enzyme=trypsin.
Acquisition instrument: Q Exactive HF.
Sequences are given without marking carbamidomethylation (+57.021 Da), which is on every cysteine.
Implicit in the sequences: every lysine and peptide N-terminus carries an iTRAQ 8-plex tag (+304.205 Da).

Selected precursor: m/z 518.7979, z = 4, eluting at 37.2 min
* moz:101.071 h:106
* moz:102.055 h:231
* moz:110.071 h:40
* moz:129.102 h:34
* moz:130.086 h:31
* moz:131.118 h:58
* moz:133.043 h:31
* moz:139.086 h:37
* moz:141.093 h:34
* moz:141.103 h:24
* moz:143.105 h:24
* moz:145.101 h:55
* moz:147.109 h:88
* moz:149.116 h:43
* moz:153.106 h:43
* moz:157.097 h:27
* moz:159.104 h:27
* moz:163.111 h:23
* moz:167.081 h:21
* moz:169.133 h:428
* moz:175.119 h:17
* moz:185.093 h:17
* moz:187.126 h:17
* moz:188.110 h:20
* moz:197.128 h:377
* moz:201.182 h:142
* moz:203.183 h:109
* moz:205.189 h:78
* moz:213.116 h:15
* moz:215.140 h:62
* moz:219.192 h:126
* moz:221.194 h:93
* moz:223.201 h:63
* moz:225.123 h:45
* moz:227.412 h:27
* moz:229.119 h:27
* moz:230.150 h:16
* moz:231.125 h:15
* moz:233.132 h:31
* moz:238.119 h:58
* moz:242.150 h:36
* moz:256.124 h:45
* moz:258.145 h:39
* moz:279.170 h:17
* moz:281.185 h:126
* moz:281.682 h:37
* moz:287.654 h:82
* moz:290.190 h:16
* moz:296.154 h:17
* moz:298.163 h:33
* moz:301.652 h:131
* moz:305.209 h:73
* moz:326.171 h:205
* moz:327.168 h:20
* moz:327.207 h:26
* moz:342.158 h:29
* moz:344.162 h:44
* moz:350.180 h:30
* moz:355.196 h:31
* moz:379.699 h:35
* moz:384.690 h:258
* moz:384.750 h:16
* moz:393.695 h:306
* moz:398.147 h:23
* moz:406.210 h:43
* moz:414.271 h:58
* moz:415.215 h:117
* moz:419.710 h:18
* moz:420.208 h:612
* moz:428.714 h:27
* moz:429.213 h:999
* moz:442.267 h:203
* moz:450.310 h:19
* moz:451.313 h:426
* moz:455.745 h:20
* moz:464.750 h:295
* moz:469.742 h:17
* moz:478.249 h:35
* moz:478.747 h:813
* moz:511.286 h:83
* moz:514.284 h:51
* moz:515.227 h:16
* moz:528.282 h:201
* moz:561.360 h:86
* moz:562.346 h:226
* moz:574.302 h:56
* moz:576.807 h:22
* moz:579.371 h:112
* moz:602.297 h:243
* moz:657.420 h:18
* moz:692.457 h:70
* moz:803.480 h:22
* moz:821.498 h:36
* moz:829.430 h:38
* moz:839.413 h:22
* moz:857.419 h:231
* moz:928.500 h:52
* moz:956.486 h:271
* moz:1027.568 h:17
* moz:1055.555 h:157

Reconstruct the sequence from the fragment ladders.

From precursor m/z 518.7979 and charge 4+, the neutral mass comes to 2071.162 Da.

y ladder, read from the C-terminal end, beginning with water plus a proton (19.018):
y1 451.313: +432.295 = K(+304.21)
y2 579.371: +128.058 = Q
y3 692.457: +113.086 = L/I
y4 821.498: +129.041 = E
Subtracting the last y ion from MH+: 1250.67 = a gap, left open

Starting from a proton (1.007), the b series reads from the N-terminus:
b1 442.267: +441.260 = H with the terminal +304.21
b2 602.297: +160.030 = C(+57.02)
b? 857.419: +255.122 = a gap, left open
b? 956.486: +99.067 = V
b? 1055.555: +99.069 = V

From b 1055.555, y 821.498 and the neutral mass: 196.12 = a gap, perhaps P + V

These singly charged ions give only part of the sequence: HC{255.122}VV{196.12}ELQK. L stands for leucine or isoleucine, which have the same mass.

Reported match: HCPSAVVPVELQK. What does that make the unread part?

255.122 Da is PSA, whose residues add up to 255.122.
196.12 Da is PV, whose residues add up to 196.121.
Calculated mass 2071.171 Da; observed 2071.162 Da.

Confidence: 0.99
Fragment assignments: y1 451.313; y2 579.371; y2²⁺ 290.190; y3 692.457; y4 821.498; b1 442.267; b2 602.297; b2²⁺ 301.652; b3²⁺ 350.180; b4²⁺ 393.695; b5 857.419; b5²⁺ 429.213; b6 956.486; b6²⁺ 478.747; b7 1055.555; b7²⁺ 528.282; b8²⁺ 576.807; y2-H2O 561.360; y2-NH3 562.346; b4-H2O²⁺ 384.690; b5-H2O 839.413; b5-H2O²⁺ 420.208; b6-H2O²⁺ 469.742; a1 414.271; a2 574.302; internal-PS-CO 157.097; internal-PS-H2O 167.081; internal-VP-CO 169.133; internal-PS 185.093; internal-VP 197.128; internal-LQ 242.150; internal-SAV 258.145; internal-PVE 326.171; internal-PSAV 355.196; immonium Q 101.071; immonium E 102.055; immonium H 110.071; immonium C(cam) 133.043; intact tag 305.209